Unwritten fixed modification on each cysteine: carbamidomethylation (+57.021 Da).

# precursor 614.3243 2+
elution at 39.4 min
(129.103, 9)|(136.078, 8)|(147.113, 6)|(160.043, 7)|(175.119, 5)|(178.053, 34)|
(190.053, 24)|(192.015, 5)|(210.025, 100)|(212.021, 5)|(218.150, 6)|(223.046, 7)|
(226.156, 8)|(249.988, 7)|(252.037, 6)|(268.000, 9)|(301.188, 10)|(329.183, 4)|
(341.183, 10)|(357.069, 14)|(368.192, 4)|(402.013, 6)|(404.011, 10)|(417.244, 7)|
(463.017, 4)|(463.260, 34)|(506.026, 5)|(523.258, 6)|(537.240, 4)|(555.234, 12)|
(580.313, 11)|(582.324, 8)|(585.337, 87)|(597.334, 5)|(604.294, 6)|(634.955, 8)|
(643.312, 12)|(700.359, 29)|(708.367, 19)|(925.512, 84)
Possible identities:
* [+42.0106]-M[+15.9949]LPKDPAAQAK: 0.99
Calculated mass: 1226.6329 Da
Error: +0.9 ppm
Matched intensity: 53%
Bonds covered: 7 of 10
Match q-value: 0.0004
Source protein: Phosphate translocator protein (EZY14, A2PZC5)
Protein positions: 1-11
Protein's organism: Chlamydomonas reinhardtii
Fragment assignments: [(129.103, "y1-H2O"), (147.113, "y1"), (190.053, "b1"), (218.150, "y2"), (226.156, "internal PK"), (329.183, "y3-NH3"), (341.183, "internal PKD"), (368.192, "internal PAAQ"), (417.244, "y4"), (463.260, "y9++"), (580.313, "internal PKDPAA"), (582.324, "precursor-CH4SO++"), (585.337, "y6"), (643.312, "b5"), (700.359, "y7"), (925.512, "y9")]

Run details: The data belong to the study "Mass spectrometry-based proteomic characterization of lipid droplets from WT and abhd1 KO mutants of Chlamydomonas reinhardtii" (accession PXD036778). The sample was obtained from Chlamydomonas reinhardtii. Recorded for this sample: material: isolated lipid droplets; treatment: nitrogen starvation; genotype: wild type. The proteins were cleaved with trypsin. The instrument in this experiment was Q Exactive HF.